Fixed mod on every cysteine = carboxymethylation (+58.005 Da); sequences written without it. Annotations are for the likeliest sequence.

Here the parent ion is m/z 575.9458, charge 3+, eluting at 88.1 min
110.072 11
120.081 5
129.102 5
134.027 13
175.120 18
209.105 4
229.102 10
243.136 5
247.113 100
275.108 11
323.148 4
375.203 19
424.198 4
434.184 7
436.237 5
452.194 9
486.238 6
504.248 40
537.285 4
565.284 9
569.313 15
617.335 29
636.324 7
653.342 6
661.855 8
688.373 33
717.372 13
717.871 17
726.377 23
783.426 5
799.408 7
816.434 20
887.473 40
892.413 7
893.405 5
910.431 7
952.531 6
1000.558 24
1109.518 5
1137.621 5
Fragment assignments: y1 +R = 175.120, y3 +AE = 375.203, y4 +E = 504.248, y5 +L = 617.335, y6 +A = 688.373, y7 +Q = 816.434, y8 +A = 887.473, y9 +L = 1000.558, y10 +H = 1137.621, y10^2 = 569.313, y12^2 +NA = 661.855, y13^2 +E = 726.377, b2 +CL = 275.108, b8 = 910.431, b10 +QA = 1109.518, y4-H2O = 486.238, y7-NH3 = 799.408, y12-NH3^2 = 653.342, y13-H2O^2 = 717.372, b8-H2O = 892.413, a1 = 134.027, a2 = 247.113, internal AH = 209.105, internal LE = 243.136, internal NAHL = 436.237, internal ENAH = 452.194, H immonium = 110.072, y13-H2O^2+i = 717.871
Plausible peptides:
1. CLENAHLAQALEAER, 0.99
PTMs: only the fixed ones; Formula: C71H116N22O26S; Calculated mass: 1724.8152 Da; Mass error: +0.2 ppm; Share of listed intensity explained: 87%; Cleavages seen: 11 of 14; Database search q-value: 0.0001; Order not shown by the fragments: C1-L2, N4-A5, A13-E14

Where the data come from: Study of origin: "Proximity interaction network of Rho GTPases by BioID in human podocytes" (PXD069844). The biological material was derived from Homo sapiens. Recorded for this sample: material: immortalized podocytes, streptavidin pulldown; treatment: BioID bait Rac1; genotype: wild type. Protease for the digest: trypsin. Instrument = Orbitrap Fusion.